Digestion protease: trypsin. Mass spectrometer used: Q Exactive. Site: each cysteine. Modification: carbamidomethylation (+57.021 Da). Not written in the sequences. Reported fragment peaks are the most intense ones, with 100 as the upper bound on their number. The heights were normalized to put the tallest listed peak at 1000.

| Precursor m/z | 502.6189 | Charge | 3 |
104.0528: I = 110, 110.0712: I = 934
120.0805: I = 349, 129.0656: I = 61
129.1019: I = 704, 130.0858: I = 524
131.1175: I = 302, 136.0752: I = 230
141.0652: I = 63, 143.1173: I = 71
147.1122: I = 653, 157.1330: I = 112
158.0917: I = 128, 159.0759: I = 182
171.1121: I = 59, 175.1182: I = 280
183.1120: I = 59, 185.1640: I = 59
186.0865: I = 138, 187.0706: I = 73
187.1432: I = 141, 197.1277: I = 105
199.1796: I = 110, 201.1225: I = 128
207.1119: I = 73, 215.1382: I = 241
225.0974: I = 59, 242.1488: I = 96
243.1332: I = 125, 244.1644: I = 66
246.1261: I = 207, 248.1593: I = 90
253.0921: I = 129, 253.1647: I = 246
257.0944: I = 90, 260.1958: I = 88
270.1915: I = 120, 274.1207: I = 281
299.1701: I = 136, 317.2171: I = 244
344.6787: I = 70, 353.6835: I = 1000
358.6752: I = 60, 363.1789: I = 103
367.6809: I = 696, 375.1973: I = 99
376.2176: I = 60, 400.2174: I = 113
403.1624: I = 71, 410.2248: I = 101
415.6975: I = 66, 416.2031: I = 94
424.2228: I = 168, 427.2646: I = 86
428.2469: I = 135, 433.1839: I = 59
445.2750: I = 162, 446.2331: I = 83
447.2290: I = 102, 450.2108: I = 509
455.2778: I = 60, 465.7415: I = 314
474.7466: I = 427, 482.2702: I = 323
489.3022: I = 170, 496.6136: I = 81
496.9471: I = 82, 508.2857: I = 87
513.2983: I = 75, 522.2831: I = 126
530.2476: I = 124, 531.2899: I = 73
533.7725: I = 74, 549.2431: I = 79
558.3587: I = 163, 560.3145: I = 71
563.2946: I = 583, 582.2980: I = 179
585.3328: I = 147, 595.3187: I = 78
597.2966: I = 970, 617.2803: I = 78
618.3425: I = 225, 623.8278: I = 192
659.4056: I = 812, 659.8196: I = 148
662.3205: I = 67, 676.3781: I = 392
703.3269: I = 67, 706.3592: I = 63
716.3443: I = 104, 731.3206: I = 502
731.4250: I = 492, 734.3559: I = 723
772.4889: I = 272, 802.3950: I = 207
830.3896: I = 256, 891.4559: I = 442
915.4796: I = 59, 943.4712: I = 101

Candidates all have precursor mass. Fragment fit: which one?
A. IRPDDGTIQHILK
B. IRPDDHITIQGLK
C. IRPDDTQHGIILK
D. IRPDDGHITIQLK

Option B: IRPDDHITIQGLK. b and y ions that find a matching peak: 8 for A, 18 for B, 8 for C and 7 for D.

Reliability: 99%
Fragment assignments: 110.0712 immonium H | 129.1019 y1-H2O | 130.0858 y1-NH3 | 143.1173 int GL-CO | 147.1122 y1 | 158.0917 int QG-CO | 171.1121 int GL | 175.1182 b3-H2O^2 | 186.0865 int QG | 187.1432 int IT-CO | 197.1277 int IT-H2O | 215.1382 int IT | 225.0974 int DH-CO | 242.1488 int IQ | 253.0921 int DH | 253.1647 b2-NH3 | 260.1958 y2 | 270.1915 b2 | 299.1701 int IQG | 317.2171 y3 | 358.6752 b6-H2O^2 | 367.6809 b6^2 | 400.2174 int TIQG | 424.2228 b7^2 | 427.2646 y4-H2O | 428.2469 y4-NH3 | 445.2750 y4 | 455.2778 y8^2 | 465.7415 b8-H2O^2 | 474.7466 b8^2 | 482.2702 b4 | 496.6136 prec-H2O^3 | 496.9471 prec-NH3^3 | 522.2831 b9-H2O^2 | 531.2899 b9^2 | 558.3587 y5 | 595.3187 b10^2 | 597.2966 b5 | 623.8278 b11^2 | 659.4056 y6 | 706.3592 a6 | 716.3443 b6-H2O | 734.3559 b6 | 772.4889 y7